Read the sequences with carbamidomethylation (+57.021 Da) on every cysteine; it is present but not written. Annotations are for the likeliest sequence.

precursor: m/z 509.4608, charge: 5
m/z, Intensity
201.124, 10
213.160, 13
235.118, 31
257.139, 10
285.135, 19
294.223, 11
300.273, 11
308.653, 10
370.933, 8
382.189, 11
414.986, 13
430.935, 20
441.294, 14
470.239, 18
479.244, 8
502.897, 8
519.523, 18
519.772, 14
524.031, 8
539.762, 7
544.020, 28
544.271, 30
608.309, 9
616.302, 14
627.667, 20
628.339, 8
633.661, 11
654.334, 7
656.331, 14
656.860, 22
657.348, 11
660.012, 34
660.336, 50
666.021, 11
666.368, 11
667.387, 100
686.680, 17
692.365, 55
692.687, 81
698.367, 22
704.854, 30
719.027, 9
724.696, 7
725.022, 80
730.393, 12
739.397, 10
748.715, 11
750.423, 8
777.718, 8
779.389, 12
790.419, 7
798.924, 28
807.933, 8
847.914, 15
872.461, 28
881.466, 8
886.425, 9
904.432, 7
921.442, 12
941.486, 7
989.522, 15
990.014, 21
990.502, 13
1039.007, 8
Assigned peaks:
| m/z | ion |
|---|---|
| 294.22 | y2 |
| 441.29 | y3 |
| 667.39 | y5 |
| 779.39 | y12^2 |
| 847.91 | y13^2 |
| 921.44 | y14^2 |
| 725.02 | y17^3 |
| 748.72 | y18^3 |
| 777.72 | y19^3 |
| 213.16 | b2 |
| 750.42 | y6-98 |
| 656.86 | y11-98^2 |
| 730.39 | y12-98^2 |
| 798.92 | y13-98^2 |
| 872.46 | y14-98^2 |
| 989.52 | y16-98^2 |
| 382.19 | int PHF |
| 479.24 | int PPHF |
| 616.30 | int PPHFH |
Rank 1: VLSAPPHFHFGQTNR[Label:13C(6)]T[Phospho]PEFLR[Label:13C(6)]
Match confidence: 85%
Other possibilities: VLSAPPHFHFGQT[Phospho]NR[Label:13C(6)]TPEFLR[Label:13C(6)] (15%)
Mods: a heavy SILAC label on R15, phosphorylation on T16 and a heavy SILAC label on R21 | Monoisotopic mass: 2542.2673 Da | Precursor error: +0.1 ppm | Matched intensity: 35% | Cleavages seen: 9 of 20 | Protein match: Elongation factor 1-gamma (EEF1G, P26641) | Position in protein: 31-51

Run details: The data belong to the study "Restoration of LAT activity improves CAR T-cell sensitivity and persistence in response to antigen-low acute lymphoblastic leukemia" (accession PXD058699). Sample species: Homo sapiens. The sample was digested using trypsin. The fragmentation method was HCD, and the measurements were made on Q Exactive HF-X.